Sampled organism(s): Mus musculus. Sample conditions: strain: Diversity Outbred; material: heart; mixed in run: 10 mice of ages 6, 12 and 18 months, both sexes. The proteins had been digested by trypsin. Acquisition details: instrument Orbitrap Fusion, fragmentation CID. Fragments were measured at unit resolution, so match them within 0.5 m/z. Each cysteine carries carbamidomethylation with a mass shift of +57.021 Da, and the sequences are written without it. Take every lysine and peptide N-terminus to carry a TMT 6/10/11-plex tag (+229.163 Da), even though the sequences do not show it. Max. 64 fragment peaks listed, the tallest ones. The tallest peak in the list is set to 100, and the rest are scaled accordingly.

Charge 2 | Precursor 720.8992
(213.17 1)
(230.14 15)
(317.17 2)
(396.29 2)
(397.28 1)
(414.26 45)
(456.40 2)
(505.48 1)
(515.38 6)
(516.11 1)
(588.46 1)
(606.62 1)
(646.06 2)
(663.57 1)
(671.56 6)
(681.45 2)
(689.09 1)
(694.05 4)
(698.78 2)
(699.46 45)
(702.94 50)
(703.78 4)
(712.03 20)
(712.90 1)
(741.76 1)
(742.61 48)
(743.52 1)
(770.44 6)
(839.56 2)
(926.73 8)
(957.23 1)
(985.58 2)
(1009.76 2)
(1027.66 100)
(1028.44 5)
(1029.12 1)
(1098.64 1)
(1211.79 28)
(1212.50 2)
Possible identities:
1) ILSQAPSTPSPN [confident]
PTMs: only the fixed ones; Theoretical neutral mass: 1439.7823 Da; Cleavages seen: 7 of 11; From protein: Cadherin-2 (Cdh2, P15116); Precursor neutral mass: 1439.784 Da; Stretches of unproven order: I1-L2, S3-Q4, P9-S10, P11-N12
Ions assigned: y2 230.14; y4-H2O 396.29; y4 414.26; b2 456.40; y5 515.38; b4 671.56; y7-H2O 681.45; y7 699.46; precursor-H2O++ 712.03; b5 742.61; b5 isotope 743.52; y8 770.44; b6 839.56; b7 926.73; y10 985.58; b8-H2O 1009.76; b8 1027.66; b10 1211.79